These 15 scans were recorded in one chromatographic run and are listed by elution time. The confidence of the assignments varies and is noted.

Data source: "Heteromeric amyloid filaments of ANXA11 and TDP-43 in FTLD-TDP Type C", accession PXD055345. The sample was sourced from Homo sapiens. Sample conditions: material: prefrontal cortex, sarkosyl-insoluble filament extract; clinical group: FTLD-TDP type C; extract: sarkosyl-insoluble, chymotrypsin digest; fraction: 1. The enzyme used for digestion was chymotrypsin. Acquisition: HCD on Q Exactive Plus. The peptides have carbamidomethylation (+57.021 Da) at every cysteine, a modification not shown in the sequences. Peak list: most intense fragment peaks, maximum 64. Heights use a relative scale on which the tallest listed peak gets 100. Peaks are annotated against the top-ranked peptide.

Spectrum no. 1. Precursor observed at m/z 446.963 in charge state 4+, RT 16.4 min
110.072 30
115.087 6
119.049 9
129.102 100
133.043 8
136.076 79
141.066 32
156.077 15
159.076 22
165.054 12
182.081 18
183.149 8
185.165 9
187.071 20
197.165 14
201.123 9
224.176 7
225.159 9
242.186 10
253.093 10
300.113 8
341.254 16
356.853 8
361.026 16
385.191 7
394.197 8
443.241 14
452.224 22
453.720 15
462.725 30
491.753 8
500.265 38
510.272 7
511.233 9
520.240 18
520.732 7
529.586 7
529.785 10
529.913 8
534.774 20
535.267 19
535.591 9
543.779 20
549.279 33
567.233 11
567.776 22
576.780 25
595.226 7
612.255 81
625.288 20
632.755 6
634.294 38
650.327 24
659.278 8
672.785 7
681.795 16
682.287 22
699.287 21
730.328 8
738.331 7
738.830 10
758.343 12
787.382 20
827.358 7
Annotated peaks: {"y(1)": 182.08, "y(3)": 452.22, "y(4)": 612.26, "y(5)": 699.29, "b(2)": 242.19, "b(3)": 341.25, "b(8)++": 443.24, "b(9)++": 500.27, "b(10)++": 543.78, "y(4)-NH3": 595.23, "b(2)-H2O": 224.18, "b(2)-NH3": 225.16, "b(9)-NH3++": 491.75, "b(10)-H2O++": 534.77, "C(cam) immonium": 133.04, "Y immonium": 136.08}
Candidate peptides:
- KLVTGDRN[+0.9840]NSSCRNY - 65%
- KLVTGDRNN[+0.9840]SSCRNY - 25%

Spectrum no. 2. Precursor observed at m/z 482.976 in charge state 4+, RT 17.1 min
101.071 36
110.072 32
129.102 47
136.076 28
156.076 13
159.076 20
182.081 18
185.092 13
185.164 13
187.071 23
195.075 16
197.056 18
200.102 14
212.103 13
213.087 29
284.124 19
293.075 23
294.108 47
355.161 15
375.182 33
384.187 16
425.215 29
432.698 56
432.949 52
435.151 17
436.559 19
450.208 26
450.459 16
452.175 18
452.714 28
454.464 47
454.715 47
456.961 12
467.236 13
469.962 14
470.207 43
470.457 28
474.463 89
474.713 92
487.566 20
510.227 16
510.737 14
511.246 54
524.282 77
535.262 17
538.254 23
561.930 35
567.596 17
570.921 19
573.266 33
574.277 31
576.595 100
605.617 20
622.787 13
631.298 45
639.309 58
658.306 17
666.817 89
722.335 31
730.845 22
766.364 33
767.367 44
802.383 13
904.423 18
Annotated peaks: {"y(1)": 182.08, "y(3)": 425.22, "y(4)": 524.28, "y(5)": 639.31, "y(6)": 767.37, "y(6)++": 384.19, "y(7)": 904.42, "y(7)++": 452.71, "y(8)++": 510.23, "y(9)++": 574.28, "y(10)++": 631.30, "y(11)++": 666.82, "y(12)++": 730.85, "y(12)+++": 487.57, "y(13)++": 766.36, "y(13)+++": 511.25, "y(15)+++": 573.27, "y(16)+++": 605.62, "y(16)++++": 454.46, "b(2)": 212.10, "y(6)-H2O++": 375.18, "y(10)-NH3++": 622.79, "y(11)-NH3++": 658.31, "y(12)-NH3++": 722.34, "b(2)-NH3": 195.08, "b(5)-NH3": 452.18, "internal-DA-CO": 159.08, "internal-PD-CO": 185.09, "internal-DA": 187.07, "internal-AQ": 200.10, "internal-PD": 213.09, "internal-PDA": 284.12, "internal-PDAA": 355.16, "Q immonium": 101.07, "H immonium": 110.07, "Y immonium": 136.08, "y(16)++++ M+1": 454.72}
Candidate peptides:
- NPDAAQANKN[+0.9840]HQDVRSY - 95%
Elemental formula: C79H121N27O30

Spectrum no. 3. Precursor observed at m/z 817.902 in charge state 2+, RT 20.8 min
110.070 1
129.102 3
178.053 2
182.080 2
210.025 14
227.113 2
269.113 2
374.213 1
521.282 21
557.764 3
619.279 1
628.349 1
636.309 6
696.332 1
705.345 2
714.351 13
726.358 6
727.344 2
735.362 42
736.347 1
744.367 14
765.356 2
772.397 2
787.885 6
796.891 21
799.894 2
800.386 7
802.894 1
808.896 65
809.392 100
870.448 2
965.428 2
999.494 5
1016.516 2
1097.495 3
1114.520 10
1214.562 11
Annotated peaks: {"y(4)": 521.28, "y(5)": 636.31, "y(6)": 765.36, "y(8)": 965.43, "y(12)++": 696.33, "b(8)": 870.45, "b(9)": 999.49, "b(10)": 1114.52, "b(10)++": 557.76, "b(13)++": 735.36, "y(5)-NH3": 619.28, "b(2)-NH3": 227.11, "b(10)-NH3": 1097.50, "b(13)-H2O++": 726.36, "p-H2O++": 808.90, "p-NH3++": 809.39}
Candidate peptides:
- SRAQARAEEDAQRF - 90%
Elemental formula: C66H107N25O24
Peptide ends: one end was not made by the enzyme

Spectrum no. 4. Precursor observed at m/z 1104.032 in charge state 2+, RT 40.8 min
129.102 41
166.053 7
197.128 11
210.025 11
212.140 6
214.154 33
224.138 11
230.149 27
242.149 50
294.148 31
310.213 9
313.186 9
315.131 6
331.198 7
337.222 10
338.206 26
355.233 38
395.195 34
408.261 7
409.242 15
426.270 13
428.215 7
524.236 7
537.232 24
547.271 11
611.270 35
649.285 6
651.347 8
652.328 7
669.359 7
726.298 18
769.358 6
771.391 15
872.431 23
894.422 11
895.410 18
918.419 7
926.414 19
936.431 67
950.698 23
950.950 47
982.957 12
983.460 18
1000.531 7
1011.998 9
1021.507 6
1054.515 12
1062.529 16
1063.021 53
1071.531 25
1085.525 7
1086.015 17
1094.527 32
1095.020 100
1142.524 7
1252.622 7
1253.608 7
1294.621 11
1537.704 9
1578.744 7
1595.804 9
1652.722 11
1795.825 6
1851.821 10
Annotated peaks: {"y(1)": 166.05, "y(2)": 294.15, "y(3)": 395.20, "y(4)": 524.24, "y(5)": 611.27, "y(6)": 726.30, "y(8)": 936.43, "y(11)": 1294.62, "y(13)": 1537.70, "y(13)++": 769.36, "y(14)": 1652.72, "y(16)": 1851.82, "y(16)++": 926.41, "y(17)++": 982.96, "b(2)": 242.15, "b(3)": 355.23, "b(4)": 426.27, "b(6)": 669.36, "b(10)": 1142.52, "y(2)-CH4SO": 230.15, "y(3)-CH4SO": 331.20, "y(5)-CH4SO": 547.27, "y(8)-CH4SO": 872.43, "y(8)-H2O": 918.42, "y(9)-CH4SO": 1000.53, "b(2)-H2O": 224.14, "b(3)-H2O": 337.22, "b(3)-NH3": 338.21, "b(4)-H2O": 408.26, "b(4)-NH3": 409.24, "b(6)-H2O": 651.35, "b(6)-NH3": 652.33, "b(8)-H2O": 894.42, "b(8)-NH3": 895.41, "b(11)-H2O": 1252.62, "b(11)-NH3": 1253.61, "b(18)-H2O++": 1012.00, "a(2)": 214.15, "p-CH4SO++": 1071.53, "p-H2O++": 1094.53, "p-NH3++": 1095.02, "internal-IAQ": 313.19, "internal-AQD": 315.13, "internal-IAQD": 428.22, "y(17)++ M+1": 983.46}
Candidate peptides:
- QLIAQDNETEKPIDSETKM[+15.9949] isolated at M+1 - 99%
Elemental formula: C91H152N24O37S

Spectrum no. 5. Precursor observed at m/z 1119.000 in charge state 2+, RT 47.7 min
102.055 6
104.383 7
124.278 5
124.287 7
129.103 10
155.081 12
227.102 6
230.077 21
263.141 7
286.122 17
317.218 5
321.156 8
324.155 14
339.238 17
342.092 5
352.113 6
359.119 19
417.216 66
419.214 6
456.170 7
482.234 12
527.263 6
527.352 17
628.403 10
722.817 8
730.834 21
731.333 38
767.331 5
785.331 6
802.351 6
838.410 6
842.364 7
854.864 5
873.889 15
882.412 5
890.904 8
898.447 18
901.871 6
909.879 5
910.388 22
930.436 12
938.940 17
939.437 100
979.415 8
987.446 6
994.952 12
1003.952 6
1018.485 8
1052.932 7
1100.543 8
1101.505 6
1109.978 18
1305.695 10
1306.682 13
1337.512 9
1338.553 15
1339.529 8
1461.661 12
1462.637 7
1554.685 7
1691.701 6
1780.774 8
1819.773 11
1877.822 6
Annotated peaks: {"y(2)": 263.14, "y(4)": 417.22, "y(14)": 1554.69, "y(15)++": 842.36, "y(16)": 1780.77, "y(16)++": 890.90, "y(17)": 1877.82, "y(17)++": 939.44, "y(18)++": 1003.95, "b(2)": 230.08, "b(3)": 359.12, "b(4)": 456.17, "b(15)": 1691.70, "b(16)": 1819.77, "b(16)++": 910.39, "b(19)++": 1052.93, "y(8)-NH3": 882.41, "y(17)-H2O++": 930.44, "y(18)-H2O++": 994.95, "b(3)-NH3": 342.09, "b(16)-NH3++": 901.87, "p-NH3++": 1109.98, "internal-PG": 155.08, "internal-EP": 227.10, "internal-PGM": 286.12, "internal-EPP": 324.16, "E immonium": 102.06}
Candidate peptides:
- NDEPPEGSMKDHPQQ[+0.9840]QPGML isolated at M+1 - 45%
- NDEPPEGSMKDHPQ[+0.9840]QQPGML isolated at M+1 - 40%

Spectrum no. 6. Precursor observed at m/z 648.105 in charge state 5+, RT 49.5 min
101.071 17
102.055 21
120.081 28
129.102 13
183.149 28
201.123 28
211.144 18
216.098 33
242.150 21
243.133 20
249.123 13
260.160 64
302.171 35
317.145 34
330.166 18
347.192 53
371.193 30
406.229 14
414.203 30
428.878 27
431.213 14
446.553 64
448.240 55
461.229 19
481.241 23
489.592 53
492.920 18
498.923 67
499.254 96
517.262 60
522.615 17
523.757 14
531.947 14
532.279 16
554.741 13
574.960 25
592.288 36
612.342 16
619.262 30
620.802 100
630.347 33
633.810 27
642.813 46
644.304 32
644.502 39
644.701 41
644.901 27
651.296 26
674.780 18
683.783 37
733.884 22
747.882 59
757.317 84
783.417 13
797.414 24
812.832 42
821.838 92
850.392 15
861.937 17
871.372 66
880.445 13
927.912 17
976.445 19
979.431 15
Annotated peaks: {"y(7)": 850.39, "y(8)": 979.43, "y(9)++": 554.74, "y(10)++": 619.26, "y(11)++": 683.78, "y(12)++": 757.32, "y(13)++": 821.84, "y(14)++": 871.37, "y(15)++": 927.91, "y(16)++": 976.45, "y(16)+++": 651.30, "b(9)++": 523.76, "b(10)++": 592.29, "b(11)++": 642.81, "b(11)+++": 428.88, "b(12)+++": 461.23, "b(13)++": 747.88, "b(13)+++": 498.92, "b(14)++": 797.41, "b(14)+++": 531.95, "b(15)++": 861.94, "b(15)+++": 574.96, "y(11)-H2O++": 674.78, "y(13)-H2O++": 812.83, "b(11)-H2O++": 633.81, "p-H2O^5": 644.30, "p-NH3^5": 644.50, "internal-PL-CO": 183.15, "internal-PL": 211.14, "Q immonium": 101.07, "E immonium": 102.06, "F immonium": 120.08, "b(13)+++ M+1": 499.25, "b(14)+++ M+1": 532.28, "p-NH3^5 M+1": 644.70, "p-NH3^5 M+2": 644.90}
Candidate peptides:
- YREGAQANRHTPLVEFEEEESDKRESE isolated at M+1 - 90%
Elemental formula: C135H207N41O52

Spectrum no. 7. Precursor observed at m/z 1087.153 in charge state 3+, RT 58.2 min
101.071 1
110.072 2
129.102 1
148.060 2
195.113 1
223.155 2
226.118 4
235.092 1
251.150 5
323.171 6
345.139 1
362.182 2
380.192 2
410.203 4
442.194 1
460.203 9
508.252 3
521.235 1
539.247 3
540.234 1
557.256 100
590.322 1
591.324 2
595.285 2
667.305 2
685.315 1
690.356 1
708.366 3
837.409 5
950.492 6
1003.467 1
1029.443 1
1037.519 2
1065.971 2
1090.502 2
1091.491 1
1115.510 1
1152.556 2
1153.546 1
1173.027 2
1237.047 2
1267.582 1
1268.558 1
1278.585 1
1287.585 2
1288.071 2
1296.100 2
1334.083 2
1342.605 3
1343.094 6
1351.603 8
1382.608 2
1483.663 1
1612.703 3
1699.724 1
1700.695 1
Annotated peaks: {"y(1)": 148.06, "y(2)": 235.09, "y(4)": 460.20, "y(5)": 557.26, "y(6)": 685.32, "y(9)": 1029.44, "b(2)": 251.15, "b(3)": 380.19, "b(5)": 508.25, "b(6)": 595.29, "b(7)": 708.37, "b(8)": 837.41, "b(9)": 950.49, "b(10)": 1037.52, "b(11)": 1152.56, "b(12)": 1267.58, "b(13)": 1382.61, "b(14)": 1483.66, "b(15)": 1612.70, "b(16)": 1699.72, "b(20)++": 1065.97, "b(21)++": 1115.51, "b(23)++": 1237.05, "b(24)++": 1287.59, "b(25)++": 1351.60, "y(3)-H2O": 345.14, "y(4)-H2O": 442.19, "y(5)-H2O": 539.25, "y(5)-NH3": 540.23, "y(6)-H2O": 667.31, "b(3)-H2O": 362.18, "b(7)-H2O": 690.36, "b(8)-H2O++": 410.20, "b(24)-H2O++": 1278.59, "b(25)-H2O++": 1342.61, "b(25)-NH3++": 1343.09, "a(2)": 223.16, "internal-PP": 195.11, "internal-QP": 226.12, "internal-QPP": 323.17, "Q immonium": 101.07, "H immonium": 110.07}
Candidate peptides:
- HLEGASLELSDDDTESKTSDVNETQPPQSE isolated at M+1 - 99%
Elemental formula: C132H208N36O60

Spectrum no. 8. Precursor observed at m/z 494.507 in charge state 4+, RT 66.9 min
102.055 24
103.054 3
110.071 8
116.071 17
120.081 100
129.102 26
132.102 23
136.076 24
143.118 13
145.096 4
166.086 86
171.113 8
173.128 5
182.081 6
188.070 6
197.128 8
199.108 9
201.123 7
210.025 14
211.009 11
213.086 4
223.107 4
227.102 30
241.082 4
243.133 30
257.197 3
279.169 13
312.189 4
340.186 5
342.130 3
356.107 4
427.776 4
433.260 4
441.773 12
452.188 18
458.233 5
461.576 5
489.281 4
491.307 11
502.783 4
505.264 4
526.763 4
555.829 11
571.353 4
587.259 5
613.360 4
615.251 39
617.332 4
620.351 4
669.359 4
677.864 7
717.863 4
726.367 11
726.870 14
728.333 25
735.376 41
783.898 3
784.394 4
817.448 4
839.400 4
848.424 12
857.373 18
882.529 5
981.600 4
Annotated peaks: {"y(1)": 166.09, "y(2)": 279.17, "y(4)": 505.26, "b(2)": 257.20, "b(2)++": 129.10, "b(5)": 571.35, "b(8)++": 441.77, "b(9)": 981.60, "b(9)++": 491.31, "b(10)++": 555.83, "b(11)++": 620.35, "b(12)++": 677.86, "b(13)++": 735.38, "b(14)++": 783.90, "b(15)++": 848.42, "b(8)-NH3++": 433.26, "b(13)-H2O++": 726.37, "internal-PT-CO": 171.11, "internal-PT": 199.11, "internal-DP": 213.09, "internal-PE": 227.10, "internal-EL": 243.13, "internal-PTI": 312.19, "internal-PEL": 340.19, "internal-DPE": 342.13, "E immonium": 102.06, "F immonium": 120.08, "b(13)-H2O++ M+1": 726.87, "b(14)++ M+1": 784.39}
Candidate peptides:
- KKEGKPTIVEEDDPELF isolated at M+1 - 99%
Elemental formula: C88H140N20O31

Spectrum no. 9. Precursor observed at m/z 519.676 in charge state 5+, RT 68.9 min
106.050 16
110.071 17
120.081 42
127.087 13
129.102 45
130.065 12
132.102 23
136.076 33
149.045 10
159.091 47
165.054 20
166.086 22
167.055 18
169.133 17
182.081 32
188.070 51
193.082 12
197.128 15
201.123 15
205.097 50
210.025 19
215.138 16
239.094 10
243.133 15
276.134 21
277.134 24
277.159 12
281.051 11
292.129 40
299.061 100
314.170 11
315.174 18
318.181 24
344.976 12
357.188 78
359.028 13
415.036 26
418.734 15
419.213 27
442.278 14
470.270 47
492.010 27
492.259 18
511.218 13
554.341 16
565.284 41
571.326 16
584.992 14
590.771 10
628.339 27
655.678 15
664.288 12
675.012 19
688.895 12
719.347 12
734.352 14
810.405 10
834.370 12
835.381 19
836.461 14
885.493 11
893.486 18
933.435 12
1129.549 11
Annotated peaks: {"y(1)": 182.08, "y(6)": 719.35, "y(7)": 834.37, "y(8)": 933.44, "y(10)": 1129.55, "y(10)++": 565.28, "y(18)+++": 655.68, "b(3)": 357.19, "b(4)": 470.27, "b(5)": 571.33, "b(6)": 628.34, "b(5)-H2O++": 277.16, "a(4)": 442.28, "internal-AEI": 314.17, "internal-GTR": 315.17, "H immonium": 110.07, "Y immonium": 136.08, "y(7) M+1": 835.38}
Candidate peptides:
- RAEITGPDGTRLPVPVVDHKNGTY isolated at M+2 - 90%
Elemental formula: C113H182N34O36

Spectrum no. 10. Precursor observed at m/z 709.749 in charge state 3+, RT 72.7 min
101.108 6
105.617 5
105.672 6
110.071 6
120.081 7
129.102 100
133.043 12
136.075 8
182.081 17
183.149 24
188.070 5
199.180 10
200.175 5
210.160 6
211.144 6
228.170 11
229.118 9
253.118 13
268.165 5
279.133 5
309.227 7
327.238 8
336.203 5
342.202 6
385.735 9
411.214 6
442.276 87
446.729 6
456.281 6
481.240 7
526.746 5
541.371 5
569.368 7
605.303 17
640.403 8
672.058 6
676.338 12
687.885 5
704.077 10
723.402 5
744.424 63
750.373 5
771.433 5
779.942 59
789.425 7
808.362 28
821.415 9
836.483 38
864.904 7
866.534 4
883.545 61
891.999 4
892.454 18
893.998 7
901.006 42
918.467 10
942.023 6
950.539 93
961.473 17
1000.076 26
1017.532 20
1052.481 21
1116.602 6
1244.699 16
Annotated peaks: {"y(7)": 883.55, "y(7)++": 442.28, "y(13)++": 744.42, "y(14)++": 779.94, "y(15)++": 836.48, "y(16)++": 901.01, "y(17)++": 950.54, "y(18)++": 1000.08, "b(2)": 228.17, "b(3)": 327.24, "b(4)": 456.28, "b(5)": 569.37, "b(6)": 640.40, "b(12)": 1244.70, "y(14)-NH3++": 771.43, "y(16)-H2O++": 892.00, "y(17)-NH3++": 942.02, "b(2)-H2O": 210.16, "b(2)-NH3": 211.14, "b(3)-H2O": 309.23, "a(1)": 101.11, "a(2)": 200.18, "a(5)": 541.37, "p-NH3+++": 704.08, "internal-VE": 229.12, "internal-VEI": 342.20, "internal-PAAHLD": 605.30, "H immonium": 110.07}
Candidate peptides:
- KVVEIAPAAHLDPQLRTRL - 90%
Elemental formula: C95H163N29O26
Peptide ends: one end was not made by the enzyme

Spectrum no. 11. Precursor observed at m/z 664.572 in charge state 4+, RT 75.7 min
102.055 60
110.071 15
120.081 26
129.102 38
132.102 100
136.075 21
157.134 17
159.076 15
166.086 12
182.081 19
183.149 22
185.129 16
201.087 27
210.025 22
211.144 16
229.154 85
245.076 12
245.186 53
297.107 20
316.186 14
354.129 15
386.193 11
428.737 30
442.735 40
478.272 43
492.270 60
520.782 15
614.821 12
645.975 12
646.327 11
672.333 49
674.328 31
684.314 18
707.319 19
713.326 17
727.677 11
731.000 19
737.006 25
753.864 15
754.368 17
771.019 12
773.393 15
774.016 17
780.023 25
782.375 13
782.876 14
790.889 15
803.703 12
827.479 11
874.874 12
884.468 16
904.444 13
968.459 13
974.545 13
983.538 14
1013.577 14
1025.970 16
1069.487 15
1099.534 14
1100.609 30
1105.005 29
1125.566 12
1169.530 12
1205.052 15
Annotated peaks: {"y(1)": 132.10, "y(2)": 245.19, "y(13)++": 713.33, "b(5)": 674.33, "b(6)++": 386.19, "b(7)": 884.47, "b(7)++": 442.74, "b(8)": 983.54, "b(8)++": 492.27, "b(9)++": 520.78, "b(11)++": 614.82, "b(12)++": 672.33, "b(13)++": 753.86, "b(14)++": 782.38, "b(17)++": 968.46, "b(17)+++": 645.98, "b(18)++": 1025.97, "b(18)+++": 684.31, "b(19)++": 1069.49, "b(20)++": 1105.01, "b(20)+++": 737.01, "b(21)++": 1169.53, "b(21)+++": 780.02, "b(22)++": 1205.05, "b(22)+++": 803.70, "internal-AL-CO": 157.13, "internal-SA": 159.08, "internal-PI-CO": 183.15, "internal-AL": 185.13, "internal-AE": 201.09, "internal-PI": 211.14, "internal-DE": 245.08, "E immonium": 102.06, "Y immonium": 136.08, "b(13)++ M+1": 754.37, "b(14)++ M+1": 782.88}
Candidate peptides:
- MREKEPIVGSTDYGKDEDSAEALL isolated at M+2 - 99%
Elemental formula: C112H181N29O43S

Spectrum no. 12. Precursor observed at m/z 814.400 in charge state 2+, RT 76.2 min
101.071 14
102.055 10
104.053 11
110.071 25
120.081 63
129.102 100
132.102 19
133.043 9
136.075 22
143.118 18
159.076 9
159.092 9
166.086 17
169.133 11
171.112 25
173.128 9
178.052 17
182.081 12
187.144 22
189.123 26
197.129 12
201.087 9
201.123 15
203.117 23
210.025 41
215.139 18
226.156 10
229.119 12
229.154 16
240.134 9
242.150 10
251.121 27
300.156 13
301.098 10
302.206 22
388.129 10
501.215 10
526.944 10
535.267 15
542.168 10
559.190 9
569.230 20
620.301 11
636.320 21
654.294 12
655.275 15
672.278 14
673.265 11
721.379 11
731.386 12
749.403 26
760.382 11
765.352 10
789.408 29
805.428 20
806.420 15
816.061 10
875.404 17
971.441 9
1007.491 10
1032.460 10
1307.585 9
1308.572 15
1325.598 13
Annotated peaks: {"y(1)": 132.10, "y(2)": 189.12, "y(3)": 302.21, "y(6)": 620.30, "b(4)": 535.27, "b(5)": 636.32, "b(6)": 749.40, "b(7)": 806.42, "b(9)": 1007.49, "b(12)": 1325.60, "y(2)-H2O": 171.11, "b(6)-H2O": 731.39, "b(12)-H2O": 1307.59, "b(12)-NH3": 1308.57, "b(12)-H2O++": 654.29, "a(2)": 251.12, "Q immonium": 101.07, "M immonium": 104.05, "F immonium": 120.08, "C(cam) immonium": 133.04}
Candidate peptides:
- FMKQTIGNSCGTIGL isolated at M+1 - 99%
Elemental formula: C69H115N19O22S2

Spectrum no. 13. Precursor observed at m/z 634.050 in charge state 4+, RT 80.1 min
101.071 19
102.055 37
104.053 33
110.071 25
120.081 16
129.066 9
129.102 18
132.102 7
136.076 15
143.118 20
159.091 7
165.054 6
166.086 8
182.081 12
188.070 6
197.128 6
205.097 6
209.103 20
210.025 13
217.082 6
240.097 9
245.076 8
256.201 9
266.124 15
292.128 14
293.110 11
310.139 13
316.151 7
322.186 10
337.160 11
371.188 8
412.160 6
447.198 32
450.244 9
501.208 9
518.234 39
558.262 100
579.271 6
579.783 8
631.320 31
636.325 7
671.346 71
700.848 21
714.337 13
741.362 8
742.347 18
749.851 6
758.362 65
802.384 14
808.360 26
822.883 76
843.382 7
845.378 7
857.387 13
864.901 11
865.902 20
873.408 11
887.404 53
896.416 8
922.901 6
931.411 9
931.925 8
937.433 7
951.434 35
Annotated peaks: {"y(1)": 182.08, "y(2)": 310.14, "y(3)": 447.20, "y(4)": 518.23, "y(5)": 631.32, "y(14)++": 865.90, "b(5)": 558.26, "b(6)": 671.35, "b(7)": 802.38, "b(10)++": 579.78, "b(11)++": 636.33, "b(12)++": 700.85, "b(13)++": 758.36, "b(14)++": 822.88, "b(15)++": 887.40, "b(16)++": 951.43, "y(2)-H2O": 292.13, "y(2)-NH3": 293.11, "y(4)-NH3": 501.21, "y(6)-NH3": 742.35, "y(14)-NH3++": 857.39, "y(15)-NH3++": 922.90, "b(13)-NH3++": 749.85, "internal-AH": 209.10, "internal-TD": 217.08, "internal-ED": 245.08, "internal-HQ": 266.12, "internal-LAH": 322.19, "internal-AHQ": 337.16, "internal-QLAH": 450.24, "Q immonium": 101.07, "E immonium": 102.06, "M immonium": 104.05, "H immonium": 110.07, "Y immonium": 136.08}
Candidate peptides:
- RGQTDLMAERLEDEEQLAHQY isolated at M+1 - 99%
Elemental formula: C105H166N32O39S

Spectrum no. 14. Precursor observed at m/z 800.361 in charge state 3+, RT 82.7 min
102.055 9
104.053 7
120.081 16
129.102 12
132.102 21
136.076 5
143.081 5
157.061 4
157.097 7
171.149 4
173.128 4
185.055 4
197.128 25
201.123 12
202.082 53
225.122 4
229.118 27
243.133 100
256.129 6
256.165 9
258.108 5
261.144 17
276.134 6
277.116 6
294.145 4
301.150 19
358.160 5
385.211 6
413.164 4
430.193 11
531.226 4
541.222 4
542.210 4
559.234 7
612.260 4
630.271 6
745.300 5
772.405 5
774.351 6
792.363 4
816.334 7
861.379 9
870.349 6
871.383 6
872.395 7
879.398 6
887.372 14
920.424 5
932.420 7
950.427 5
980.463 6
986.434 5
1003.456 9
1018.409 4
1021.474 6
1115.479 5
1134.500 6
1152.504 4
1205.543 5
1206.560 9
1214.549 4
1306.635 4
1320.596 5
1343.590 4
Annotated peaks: {"y(1)": 132.10, "y(2)": 261.14, "y(16)++": 792.36, "b(2)": 202.08, "b(3)": 301.15, "b(4)": 430.19, "b(5)": 559.23, "b(6)": 630.27, "b(7)": 745.30, "b(8)": 816.33, "b(9)": 887.37, "b(10)": 1018.41, "y(2)-H2O": 243.13, "b(2)-NH3": 185.06, "b(4)-NH3": 413.16, "b(5)-H2O": 541.22, "b(5)-NH3": 542.21, "b(6)-H2O": 612.26, "b(9)-NH3": 870.35, "internal-AA": 143.08, "internal-TV-CO": 173.13, "internal-TV": 201.12, "internal-VE": 229.12, "internal-ASP": 256.13, "internal-ADA": 258.11, "internal-VEE": 358.16, "E immonium": 102.06, "M immonium": 104.05}
Candidate peptides:
- SNVEEADAAMAASPHAVDGN[+0.9840]TVEL - 70%
- SNVEEADAAMAASPHAVDGNTVEL isolated at M+1 - 5%

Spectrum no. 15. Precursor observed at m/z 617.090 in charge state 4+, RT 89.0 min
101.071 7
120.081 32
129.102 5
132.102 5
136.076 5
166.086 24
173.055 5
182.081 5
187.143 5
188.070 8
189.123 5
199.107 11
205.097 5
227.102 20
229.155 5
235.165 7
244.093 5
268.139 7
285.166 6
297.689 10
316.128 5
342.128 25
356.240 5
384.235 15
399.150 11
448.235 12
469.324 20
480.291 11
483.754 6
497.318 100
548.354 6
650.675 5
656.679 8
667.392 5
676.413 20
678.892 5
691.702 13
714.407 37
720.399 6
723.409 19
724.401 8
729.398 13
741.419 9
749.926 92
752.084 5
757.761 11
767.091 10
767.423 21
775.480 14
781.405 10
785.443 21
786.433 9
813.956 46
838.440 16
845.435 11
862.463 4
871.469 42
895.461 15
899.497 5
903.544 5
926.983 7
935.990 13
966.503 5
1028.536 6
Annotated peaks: {"y(1)": 166.09, "y(4)": 548.35, "y(5)": 676.41, "y(6)": 775.48, "y(7)": 903.54, "y(11)++": 678.89, "y(12)++": 714.41, "y(13)++": 749.93, "y(14)++": 785.44, "y(15)++": 813.96, "y(16)++": 871.47, "y(17)++": 935.99, "y(18)+++": 656.68, "b(2)": 285.17, "b(3)": 384.24, "b(4)": 497.32, "b(5)++": 297.69, "b(6)": 723.41, "b(7)": 838.44, "b(8)": 895.46, "b(8)++": 448.24, "b(9)": 966.50, "b(9)++": 483.75, "b(15)++": 781.41, "b(16)++": 845.44, "b(19)+++": 691.70, "b(20)+++": 729.40, "b(21)+++": 767.09, "y(13)-NH3++": 741.42, "y(16)-H2O++": 862.46, "y(17)-H2O++": 926.98, "b(2)-NH3": 268.14, "b(4)-NH3": 480.29, "b(19)-NH3++": 1028.54, "a(1)": 101.07, "a(3)": 356.24, "a(4)": 469.32, "internal-DG": 173.06, "internal-PE-CO": 199.11, "internal-PE": 227.10, "internal-DGA": 244.09, "internal-PED": 342.13, "internal-PEDG": 399.15, "F immonium": 120.08, "b(21)+++ M+1": 767.42}
Candidate peptides:
- QRVIPEDGAAARAPEQVQRLIF isolated at M+1 - 99%
Elemental formula: C108H178N34O32